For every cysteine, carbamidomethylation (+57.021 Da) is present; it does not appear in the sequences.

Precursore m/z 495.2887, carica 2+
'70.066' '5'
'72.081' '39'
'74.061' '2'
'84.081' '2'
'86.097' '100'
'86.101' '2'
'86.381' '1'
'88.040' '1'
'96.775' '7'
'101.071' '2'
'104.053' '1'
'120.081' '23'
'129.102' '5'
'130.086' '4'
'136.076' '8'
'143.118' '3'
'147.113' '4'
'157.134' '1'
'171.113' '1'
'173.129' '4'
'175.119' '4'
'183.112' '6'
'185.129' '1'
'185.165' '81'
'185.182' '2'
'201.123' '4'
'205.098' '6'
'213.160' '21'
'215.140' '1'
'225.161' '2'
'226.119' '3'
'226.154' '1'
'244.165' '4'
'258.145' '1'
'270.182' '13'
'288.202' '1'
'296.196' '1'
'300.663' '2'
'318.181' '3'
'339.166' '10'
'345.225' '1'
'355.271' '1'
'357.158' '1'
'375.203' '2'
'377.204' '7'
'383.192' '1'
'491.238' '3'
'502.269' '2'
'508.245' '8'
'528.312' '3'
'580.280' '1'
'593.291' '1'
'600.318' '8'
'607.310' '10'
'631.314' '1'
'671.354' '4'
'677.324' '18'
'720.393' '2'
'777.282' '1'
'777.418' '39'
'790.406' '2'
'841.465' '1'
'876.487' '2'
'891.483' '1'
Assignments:
mz,ion
72.081,Imm-V
74.061,Imm-T
84.081,Imm-K-NH3
86.097,Imm-L/I
104.053,Imm-M
129.102,y1-H2O
130.086,y1-NH3
143.118,internal GL-CO
147.113,y1
171.113,internal GL
185.165,a2
213.160,b2
258.145,y2-H2O
270.182,b3
377.204,y3
508.245,y4
607.310,y5
720.393,y6
777.418,y7
876.487,y8
Matches:
- LVGLVMTEK, 99%
PTMs: none
Molecular formula: C44H80N10O13S
Monoisotopic mass: 988.5627 Da
Precursor error: +0.1 ppm
Intensity explained: 68%
Backbone bonds with an ion: 7 of 8
Taxon: Escherichia coli
Precursor neutral mass: 988.563 Da
Residues the ladder does not order: T7-E8

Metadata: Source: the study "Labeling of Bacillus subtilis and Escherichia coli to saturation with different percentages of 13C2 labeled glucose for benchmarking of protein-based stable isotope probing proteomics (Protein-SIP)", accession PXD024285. Species listed for the study: Escherichia coli and Bacillus subtilis subsp. subtilis 6051-HGW. Experimental condition: strain: K12; material: cells; medium: M9 minimal medium with glucose; treatment: glucose-2-13C labeling; dose: 0% 13C2 glucose (natural abundance). The enzyme used for digestion was trypsin. The peptide ions were fragmented by HCD; the mass spectrometer was Q Exactive Plus.